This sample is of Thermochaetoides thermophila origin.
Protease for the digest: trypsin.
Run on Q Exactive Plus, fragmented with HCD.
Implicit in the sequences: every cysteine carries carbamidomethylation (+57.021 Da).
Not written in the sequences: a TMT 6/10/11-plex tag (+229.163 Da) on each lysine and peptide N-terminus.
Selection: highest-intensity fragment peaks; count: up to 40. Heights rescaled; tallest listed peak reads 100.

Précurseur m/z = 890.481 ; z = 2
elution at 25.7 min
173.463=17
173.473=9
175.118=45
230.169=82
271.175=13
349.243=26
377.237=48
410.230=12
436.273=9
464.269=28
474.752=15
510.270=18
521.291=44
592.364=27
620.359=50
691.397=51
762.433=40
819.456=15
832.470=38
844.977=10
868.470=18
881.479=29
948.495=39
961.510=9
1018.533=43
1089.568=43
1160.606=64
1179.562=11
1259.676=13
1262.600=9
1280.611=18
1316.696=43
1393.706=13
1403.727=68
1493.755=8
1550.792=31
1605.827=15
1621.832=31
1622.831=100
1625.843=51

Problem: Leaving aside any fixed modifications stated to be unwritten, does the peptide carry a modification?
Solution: No, none.

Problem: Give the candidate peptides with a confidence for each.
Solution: FSGVAAGEACTIVLR (99%)

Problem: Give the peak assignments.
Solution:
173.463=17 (unassigned)
173.473=9 (unassigned)
175.118=45 (y_1)
230.169=82 (whole tag)
271.175=13 (y_2-NH3)
349.243=26 (a_1)
377.237=48 (b_1)
410.230=12 (unassigned)
436.273=9 (a_2)
464.269=28 (b_2)
474.752=15 (unassigned)
510.270=18 (unassigned)
521.291=44 (b_3)
592.364=27 (a_4)
620.359=50 (b_4)
691.397=51 (b_5)
762.433=40 (b_6)
819.456=15 (b_7)
832.470=38 (y_7)
844.977=10 (unassigned)
868.470=18 (unassigned)
881.479=29 (p-H2O²⁺)
948.495=39 (b_8)
961.510=9 (y_8)
1018.533=43 (y_9)
1089.568=43 (y_10)
1160.606=64 (y_11)
1179.562=11 (b_10)
1259.676=13 (y_12)
1262.600=9 (b_11-H2O)
1280.611=18 (b_11)
1316.696=43 (y_13)
1393.706=13 (b_12)
1403.727=68 (y_14)
1493.755=8 (unassigned)
1550.792=31 (unassigned)
1605.827=15 (unassigned)
1621.832=31 (unassigned)
1622.831=100 (unassigned)
1625.843=51 (unassigned)

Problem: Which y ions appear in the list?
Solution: y1, y7, y8, y9, y10, y11, y12, y13 and y14.